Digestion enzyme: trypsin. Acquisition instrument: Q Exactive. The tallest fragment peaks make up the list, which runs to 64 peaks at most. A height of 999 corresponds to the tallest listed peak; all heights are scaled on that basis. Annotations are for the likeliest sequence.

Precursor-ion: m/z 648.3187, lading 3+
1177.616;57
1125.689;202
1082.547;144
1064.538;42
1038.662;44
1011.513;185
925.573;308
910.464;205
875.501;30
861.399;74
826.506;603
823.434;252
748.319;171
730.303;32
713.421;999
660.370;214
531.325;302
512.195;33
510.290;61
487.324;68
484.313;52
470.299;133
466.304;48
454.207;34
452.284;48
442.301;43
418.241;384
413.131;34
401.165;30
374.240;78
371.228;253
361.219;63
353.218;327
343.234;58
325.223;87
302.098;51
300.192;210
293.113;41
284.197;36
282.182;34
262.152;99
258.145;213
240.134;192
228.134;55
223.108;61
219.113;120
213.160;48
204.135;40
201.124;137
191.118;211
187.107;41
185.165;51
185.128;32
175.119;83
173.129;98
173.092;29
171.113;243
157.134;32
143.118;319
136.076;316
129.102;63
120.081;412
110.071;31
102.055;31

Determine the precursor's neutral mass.
Evaluating 3 × (m/z − 1.00728) gives 1941.934 Da.

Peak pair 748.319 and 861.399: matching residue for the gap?
The gap equals 113.080 and corresponds to leucine or isoleucine (L/I), which has a residue mass of 113.084.

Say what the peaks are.
y1 +R 175.119; y2 +S 262.152; y3 +V 361.219; y4 +G 418.241; y5 +L 531.325; y6 +E 660.370; y7 +Y 823.434; y8 +S 910.464; y9 +T 1011.513; y10 +A 1082.547; b2 +FA 219.113; b7 748.319; b8 +I 861.399; y10-H2O 1064.538; y11-H2O 1177.616; b7-H2O 730.303; a2 191.118; int. VIA 284.197; int. EGD 302.098; int. GDEV 401.165; imm E 102.055; imm F 120.081; imm Y 136.076

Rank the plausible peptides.
- FAEGDEVIATSYELGVSR (prob. 99%)

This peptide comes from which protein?
Putative quinone oxidoreductase YhfP (yhfP, O07615), residues 81 to 98.